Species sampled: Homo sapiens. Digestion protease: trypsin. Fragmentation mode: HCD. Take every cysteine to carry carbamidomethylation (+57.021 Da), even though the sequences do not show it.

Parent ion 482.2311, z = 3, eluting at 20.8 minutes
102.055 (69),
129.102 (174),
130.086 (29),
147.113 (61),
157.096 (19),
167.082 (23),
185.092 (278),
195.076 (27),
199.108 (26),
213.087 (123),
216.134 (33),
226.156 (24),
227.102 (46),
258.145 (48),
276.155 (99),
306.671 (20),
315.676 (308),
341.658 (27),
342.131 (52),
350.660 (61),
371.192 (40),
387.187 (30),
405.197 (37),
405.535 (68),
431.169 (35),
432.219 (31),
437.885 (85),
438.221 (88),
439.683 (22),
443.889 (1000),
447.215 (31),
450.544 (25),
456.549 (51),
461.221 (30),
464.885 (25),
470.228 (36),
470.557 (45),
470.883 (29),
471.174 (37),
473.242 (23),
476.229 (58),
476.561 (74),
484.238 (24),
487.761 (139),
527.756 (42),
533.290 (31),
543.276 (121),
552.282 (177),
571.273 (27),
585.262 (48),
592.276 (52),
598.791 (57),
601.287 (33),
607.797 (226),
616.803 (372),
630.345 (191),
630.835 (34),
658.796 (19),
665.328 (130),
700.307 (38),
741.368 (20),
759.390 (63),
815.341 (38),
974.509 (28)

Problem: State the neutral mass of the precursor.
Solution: 1443.671 Da; that is (m/z − 1.00728) times 3.

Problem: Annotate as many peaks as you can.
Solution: 102.055 (Imm-E), 129.102 (y_1-H2O), 130.086 (y_1-NH3), 147.113 (y_1), 185.092 (a_2), 195.076 (b_2-H2O), 199.108 (int(PE-CO)), 213.087 (b_2), 216.134 (int(SK)), 226.156 (int(PK)), 227.102 (int(PE)), 258.145 (y_2-H2O), 276.155 (y_2), 306.671 (y_5-H2O++), 315.676 (y_5++), 342.131 (b_3), 371.192 (y_6-H2O++), 387.187 (y_3-H2O), 405.197 (y_3), 443.889 (y_11+++), 471.174 (b_4), 476.229 (precursor-H2O+++), 476.561 (precursor-H2O+++ isotope), 484.238 (int(EPKE)), 487.761 (y_8++), 533.290 (y_4), 543.276 (y_9-H2O++), 552.282 (y_9++), 571.273 (int(PEESK)), 607.797 (y_10-H2O++), 616.803 (y_10++), 630.345 (y_5), 665.328 (y_11++), 759.390 (y_6), 815.341 (b_7), 974.509 (y_8)

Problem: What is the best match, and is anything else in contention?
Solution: DPEESKEPKEEK
Probability correct: 99%